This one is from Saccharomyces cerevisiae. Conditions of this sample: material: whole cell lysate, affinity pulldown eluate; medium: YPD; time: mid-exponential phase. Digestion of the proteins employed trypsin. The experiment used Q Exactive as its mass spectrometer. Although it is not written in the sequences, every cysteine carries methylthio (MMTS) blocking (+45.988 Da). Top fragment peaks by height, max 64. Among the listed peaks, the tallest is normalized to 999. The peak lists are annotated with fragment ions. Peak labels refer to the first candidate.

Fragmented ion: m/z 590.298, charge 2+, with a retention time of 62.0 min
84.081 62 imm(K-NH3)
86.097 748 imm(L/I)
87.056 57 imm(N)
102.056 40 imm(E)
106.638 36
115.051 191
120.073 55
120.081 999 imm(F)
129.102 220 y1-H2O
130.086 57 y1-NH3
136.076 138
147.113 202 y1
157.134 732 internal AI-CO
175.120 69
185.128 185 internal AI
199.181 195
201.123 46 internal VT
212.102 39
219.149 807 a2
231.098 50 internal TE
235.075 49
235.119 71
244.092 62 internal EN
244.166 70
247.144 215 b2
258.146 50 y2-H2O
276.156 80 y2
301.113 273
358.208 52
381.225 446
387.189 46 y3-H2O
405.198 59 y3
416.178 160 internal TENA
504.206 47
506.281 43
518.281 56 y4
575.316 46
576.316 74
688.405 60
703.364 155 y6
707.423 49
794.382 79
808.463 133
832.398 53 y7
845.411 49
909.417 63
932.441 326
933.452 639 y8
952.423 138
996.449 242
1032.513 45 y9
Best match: FVTENAIEEK
Conf.: 99%
Modifications: none | Theoretical neutral mass: 1178.5819 Da | Share of listed intensity explained: 66% | Cleavages seen: 8 of 9 | Protein: ISWI chromatin-remodeling complex ATPase ISW2 (ISW2, Q08773) | Protein positions: 614-623 | Residues whose order the peaks leave open: N5-A6